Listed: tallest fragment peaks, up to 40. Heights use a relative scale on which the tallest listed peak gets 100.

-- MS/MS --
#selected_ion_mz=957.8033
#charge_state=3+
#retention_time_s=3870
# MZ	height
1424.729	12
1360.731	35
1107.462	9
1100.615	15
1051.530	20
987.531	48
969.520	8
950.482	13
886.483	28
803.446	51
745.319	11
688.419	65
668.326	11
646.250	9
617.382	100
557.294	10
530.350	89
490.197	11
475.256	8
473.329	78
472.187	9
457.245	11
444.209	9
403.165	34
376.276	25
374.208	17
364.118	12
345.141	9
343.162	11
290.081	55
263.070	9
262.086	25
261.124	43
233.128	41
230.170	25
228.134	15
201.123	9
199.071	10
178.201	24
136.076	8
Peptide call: C[+57.0215]ELSSSVQTDINLPYLTM[+15.9949]DASGPK[+229.1629] [high, 99%]
Calculated mass: 2870.3881 Da
Error: +0.0 ppm
Intensity explained: 93%
Backbone bonds with an ion: 13 of 23
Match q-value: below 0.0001
From protein: Stress-70 protein, mitochondrial (Hspa9, P38647)
Observed mass: 2870.388 Da
Fragment assignments: y(1) (376.276); y(2) (473.329); y(3) (530.350); y(4) (617.382); y(5) (688.419); y(6) (803.446); y(7) (950.482); y(8) (1051.530); y(11) (1424.729); b(2) (290.081); b(3) (403.165); b(4) (490.197); b(10) (1107.462); y(7)-CH4SO (886.483); y(8)-CH4SO (987.531); y(9)-CH4SO (1100.615); y(11)-CH4SO (1360.731); b(4)-H2O (472.187); b(6)-H2O (646.250); b(7)-H2O (745.319); a(2) (262.086); internal LS (201.123); internal VQ (228.134); internal PY-CO (233.128); internal PY (261.124); internal M[+15.9949]D (263.070); internal DIN (343.162); internal QTD (345.141); internal TM[+15.9949]D (364.118); internal LPY (374.208); internal VQTD (444.209); internal PYLT (475.256); imm Y (136.076); intact tag (230.170)

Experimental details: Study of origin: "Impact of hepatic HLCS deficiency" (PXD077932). The sample was obtained from Mus musculus. Sample conditions: run type: fraction series; material: liver; genotype: Hlcs floxed; time: 24 h fasted; tmt mix: eGFP-injected control and iCre-injected Hlcs liver knockout; fraction: 16. The peptides result from digestion with trypsin. Peptides were fragmented with HCD and the spectra were recorded on Orbitrap Fusion Lumos.